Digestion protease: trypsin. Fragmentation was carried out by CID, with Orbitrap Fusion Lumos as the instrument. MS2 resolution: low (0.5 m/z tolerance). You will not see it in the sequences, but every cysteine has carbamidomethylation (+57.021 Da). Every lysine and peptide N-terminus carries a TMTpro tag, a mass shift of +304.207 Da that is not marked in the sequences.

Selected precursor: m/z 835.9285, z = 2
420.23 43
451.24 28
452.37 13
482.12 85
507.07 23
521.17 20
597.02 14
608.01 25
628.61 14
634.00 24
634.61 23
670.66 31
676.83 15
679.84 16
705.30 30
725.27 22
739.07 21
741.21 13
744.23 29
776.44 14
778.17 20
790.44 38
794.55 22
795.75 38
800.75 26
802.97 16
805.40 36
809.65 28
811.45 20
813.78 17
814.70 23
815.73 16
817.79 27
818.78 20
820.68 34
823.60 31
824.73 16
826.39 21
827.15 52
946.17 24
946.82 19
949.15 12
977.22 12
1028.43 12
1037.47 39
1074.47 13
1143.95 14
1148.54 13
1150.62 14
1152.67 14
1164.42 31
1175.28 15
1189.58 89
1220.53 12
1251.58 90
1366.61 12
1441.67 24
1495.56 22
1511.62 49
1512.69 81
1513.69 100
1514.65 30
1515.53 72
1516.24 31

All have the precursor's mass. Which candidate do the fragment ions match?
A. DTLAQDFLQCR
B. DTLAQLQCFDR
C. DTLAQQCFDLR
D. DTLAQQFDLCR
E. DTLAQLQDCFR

Option E: DTLAQLQDCFR.

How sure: 0.99
Ion assignments:
420.23  b(1)
482.12  y(3)
521.17  b(2)
705.30  b(4)
725.27  y(5)
827.15  p-18^2
1037.47  y(8)
1074.47  b(7)
1150.62  y(9)
1189.58  b(8)
1251.58  y(10)